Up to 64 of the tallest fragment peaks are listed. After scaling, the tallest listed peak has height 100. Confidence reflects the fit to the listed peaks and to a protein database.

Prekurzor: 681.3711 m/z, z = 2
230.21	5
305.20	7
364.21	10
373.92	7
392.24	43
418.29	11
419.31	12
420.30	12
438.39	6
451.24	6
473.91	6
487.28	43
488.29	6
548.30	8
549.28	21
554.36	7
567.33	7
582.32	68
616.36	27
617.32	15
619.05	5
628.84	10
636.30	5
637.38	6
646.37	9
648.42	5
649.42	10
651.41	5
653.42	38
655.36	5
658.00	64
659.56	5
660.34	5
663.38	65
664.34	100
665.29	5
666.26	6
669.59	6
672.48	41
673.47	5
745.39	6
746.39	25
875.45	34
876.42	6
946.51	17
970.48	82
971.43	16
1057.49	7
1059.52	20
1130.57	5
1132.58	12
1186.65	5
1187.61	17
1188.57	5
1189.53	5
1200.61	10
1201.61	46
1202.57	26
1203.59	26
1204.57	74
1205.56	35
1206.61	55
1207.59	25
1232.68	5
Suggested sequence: [TMTpro]-SPQEEALQR (confidence 0.99)
Formula: C51[13C]7H97N15[15N]2O20
Theoretical neutral mass: 1360.7271 Da
Precursor mass error: +0.4 ppm
Share of listed intensity explained: 32%
Bonds covered: 7 of 8
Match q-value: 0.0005
Protein match: Rho guanine nucleotide exchange factor 2 (ARHGEF2, Q92974)
Protein positions: 733-741
Neutral mass: 1360.728 Da
Stretches of unproven order: P2-Q3
Annotation: a1 at 364.21; b1 at 392.24; y4 at 487.28; y4 13C at 488.29; y5 at 616.36; b3 at 617.32; precursor-H2O++ at 672.48; y6 at 745.39; b4 at 746.39; b5 at 875.45; b5 13C at 876.42; b6 at 946.51; y8 at 970.48; y8 13C at 971.43; b7 at 1059.52; b8 at 1187.61; b8 13C at 1188.57

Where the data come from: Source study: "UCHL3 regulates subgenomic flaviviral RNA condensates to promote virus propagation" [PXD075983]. Sample organism: Homo sapiens. The sample: strain: HEK293; material: streptavidin pulldown of cell lysate; extract: biotinylated proteins (BASU proximity labelling, streptavidin enrichment); mixed conditions: ZIKV sfRNA-BoxB or control RNA motif, Zika virus or mock infection. Peptides were generated by digestion with trypsin. Fragmentation: CID; instrument: Q Exactive HF. Low-resolution MS/MS; allow 0.5 m/z on fragment masses.